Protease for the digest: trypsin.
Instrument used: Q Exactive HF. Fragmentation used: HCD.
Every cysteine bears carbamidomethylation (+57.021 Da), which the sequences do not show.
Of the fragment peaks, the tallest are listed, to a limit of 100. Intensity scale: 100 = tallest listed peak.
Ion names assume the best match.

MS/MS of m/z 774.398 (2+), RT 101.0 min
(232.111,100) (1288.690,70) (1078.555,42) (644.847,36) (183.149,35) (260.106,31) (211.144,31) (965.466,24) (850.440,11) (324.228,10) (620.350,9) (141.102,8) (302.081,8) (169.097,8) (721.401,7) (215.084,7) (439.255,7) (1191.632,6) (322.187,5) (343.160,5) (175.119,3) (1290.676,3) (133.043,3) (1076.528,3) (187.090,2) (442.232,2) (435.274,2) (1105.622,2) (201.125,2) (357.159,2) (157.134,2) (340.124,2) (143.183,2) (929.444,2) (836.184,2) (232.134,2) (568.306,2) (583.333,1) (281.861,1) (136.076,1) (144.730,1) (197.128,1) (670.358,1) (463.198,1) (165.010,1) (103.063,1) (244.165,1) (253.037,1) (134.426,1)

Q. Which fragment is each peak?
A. a1+ at 133.043, y1+ at 175.119, int PI-CO at 183.149, int VP at 197.128, int PI at 211.144, a2+ at 232.111, b2+ at 260.106, y2+ at 322.187, int PIL at 324.228, b3+ at 357.159, y3+ at 435.274, int PILD at 439.255, b5+ at 583.333, y5+ at 620.350, y11++ at 644.847, y6+ at 721.401, y7+ at 850.440, y8+ at 965.466, y9+ at 1078.555, y10+ at 1191.632, y11+ at 1288.690

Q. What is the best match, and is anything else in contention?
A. CVPILDETGQIFR [0.99]